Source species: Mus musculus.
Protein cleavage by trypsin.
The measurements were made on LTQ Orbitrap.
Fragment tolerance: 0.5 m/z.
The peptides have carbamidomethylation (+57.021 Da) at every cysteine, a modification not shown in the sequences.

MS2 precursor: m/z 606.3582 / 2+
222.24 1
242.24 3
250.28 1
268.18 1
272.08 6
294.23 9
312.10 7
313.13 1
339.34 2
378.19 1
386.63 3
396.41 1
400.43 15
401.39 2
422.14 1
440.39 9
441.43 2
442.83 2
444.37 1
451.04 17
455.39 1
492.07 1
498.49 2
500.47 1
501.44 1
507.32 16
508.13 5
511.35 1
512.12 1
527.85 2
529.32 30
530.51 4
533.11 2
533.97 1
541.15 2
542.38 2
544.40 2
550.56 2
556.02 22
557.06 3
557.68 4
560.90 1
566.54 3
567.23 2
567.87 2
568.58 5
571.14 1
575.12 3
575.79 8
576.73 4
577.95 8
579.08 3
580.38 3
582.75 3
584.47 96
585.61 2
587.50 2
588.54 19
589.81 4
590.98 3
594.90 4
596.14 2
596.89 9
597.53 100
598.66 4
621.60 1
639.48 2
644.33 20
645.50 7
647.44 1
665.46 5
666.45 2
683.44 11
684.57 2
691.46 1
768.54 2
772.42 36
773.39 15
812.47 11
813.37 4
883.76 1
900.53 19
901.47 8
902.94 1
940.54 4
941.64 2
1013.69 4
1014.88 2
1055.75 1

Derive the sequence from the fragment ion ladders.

Precursor m/z 606.3582 at 2+ works out to 1210.702 Da neutral mass.

Beginning at water plus a proton (19.018), read the y ions from the C-terminus:
y2 272.08: +253.06 = a gap, perhaps P + R
y3 400.43: +128.35 = K/Q
y4 529.32: +128.89 = E
y5 644.33: +115.01 = D
y6 772.42: +128.09 = K/Q
y7 900.53: +128.11 = K/Q
y8 1013.69: +113.16 = L/I
Delta mass, final y ion to intact peptide (MH+): 198.02 = a gap, perhaps P + T, or V + V

b series, reading in from the N-terminus, initial value a proton (1.007):
b(n) 312.10: +311.09 = an unresolved gap
b(n) 440.39: +128.29 = K/Q
b(n) 683.44: +243.05 = a gap, perhaps D + K/Q, or E + N, or G + W, or R + S
b(n) 812.47: +129.03 = E
b(n) 940.54: +128.07 = K/Q
From the last b ion to the whole peptide (MH+ - H2O): 253.16 = a gap, perhaps P + R

Partial sequence: (198.02 Da)L(K/Q)(K/Q)DE(K/Q)(253.06 Da). Each L may be isoleucine.

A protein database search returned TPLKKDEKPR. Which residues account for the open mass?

- TP: calculated 198.100, observed 198.02
- PR: calculated 253.154, observed 253.06
Total: 1210.703 Da calculated, 1210.702 Da from the precursor.

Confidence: 0.99
Annotation: 272.08 -> y2; 294.23 -> b3-H2O; 312.10 -> b3; 400.43 -> y3; 401.39 -> y3 iso1; 440.39 -> b4; 441.43 -> b4 iso1; 451.04 -> y7^2; 507.32 -> y8^2; 529.32 -> y4; 530.51 -> y4 iso1; 556.02 -> y9^2; 597.53 -> p-H2O^2; 644.33 -> y5; 645.50 -> y5 iso1; 665.46 -> b6-H2O; 683.44 -> b6; 684.57 -> b6 iso1; 772.42 -> y6; 773.39 -> y6 iso1; 812.47 -> b7; 813.37 -> b7 iso1; 900.53 -> y7; 901.47 -> y7 iso1; 940.54 -> b8; 941.64 -> b8 iso1; 1013.69 -> y8; 1014.88 -> y8 iso1